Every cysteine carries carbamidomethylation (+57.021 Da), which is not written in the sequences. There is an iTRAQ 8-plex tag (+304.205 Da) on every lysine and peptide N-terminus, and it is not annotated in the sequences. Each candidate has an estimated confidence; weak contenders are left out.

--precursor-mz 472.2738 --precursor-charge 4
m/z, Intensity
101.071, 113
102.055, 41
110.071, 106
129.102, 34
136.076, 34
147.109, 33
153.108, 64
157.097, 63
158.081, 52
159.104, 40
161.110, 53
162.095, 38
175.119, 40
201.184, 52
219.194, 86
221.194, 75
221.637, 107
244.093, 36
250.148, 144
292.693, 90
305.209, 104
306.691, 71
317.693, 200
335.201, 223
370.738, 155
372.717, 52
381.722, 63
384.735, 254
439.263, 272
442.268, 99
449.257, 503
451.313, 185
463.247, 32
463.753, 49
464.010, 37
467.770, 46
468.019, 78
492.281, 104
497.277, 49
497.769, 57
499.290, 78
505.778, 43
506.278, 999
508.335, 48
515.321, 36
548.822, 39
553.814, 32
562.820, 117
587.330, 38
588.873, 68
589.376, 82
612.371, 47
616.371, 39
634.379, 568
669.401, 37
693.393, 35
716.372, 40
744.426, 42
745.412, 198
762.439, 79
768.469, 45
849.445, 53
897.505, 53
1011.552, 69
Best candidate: HGIGVENLQGS[Dehydrated]GK (confidence 0.90)
PTMs: dehydration on S11
Elemental formula: C68[13C]14H136N24[15N]2O24
Monoisotopic mass: 1885.0631 Da
Precursor error: +1.6 ppm
Protein: Acetyl-coa carboxylase (ACC1, B7G7S4)
Precursor neutral mass: 1885.066 Da
Identified fragments: 451.313 y(1), 508.335 y(2), 634.379 y(4), 317.693 y(4)^2, 762.439 y(5), 381.722 y(5)^2, 442.268 b(1), 221.637 b(1)^2, 499.290 b(2), 250.148 b(2)^2, 612.371 b(3), 306.691 b(3)^2, 669.401 b(4), 335.201 b(4)^2, 768.469 b(5), 384.735 b(5)^2, 897.505 b(6), 449.257 b(6)^2, 1011.552 b(7), 506.278 b(7)^2, 562.820 b(8)^2, 616.371 y(4)-18, 744.426 y(5)-18, 745.412 y(5)-17, 372.717 y(5)-18^2, 497.277 b(7)-18^2, 497.769 b(7)-17^2, 553.814 b(8)-18^2, 467.770 precursor-18^4, 468.019 precursor-17^4, 129.102 int. GV-28, 157.097 int. GV, 244.093 int. EN, 101.071 imm Q, 102.055 imm E, 110.071 imm H, 305.209 cleaved tag

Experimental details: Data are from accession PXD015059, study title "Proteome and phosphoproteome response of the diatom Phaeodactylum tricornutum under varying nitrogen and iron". Organism: Phaeodactylum tricornutum. Conditions of this sample: material: cells. Digested with trypsin. Source instrument: LTQ Orbitrap Velos.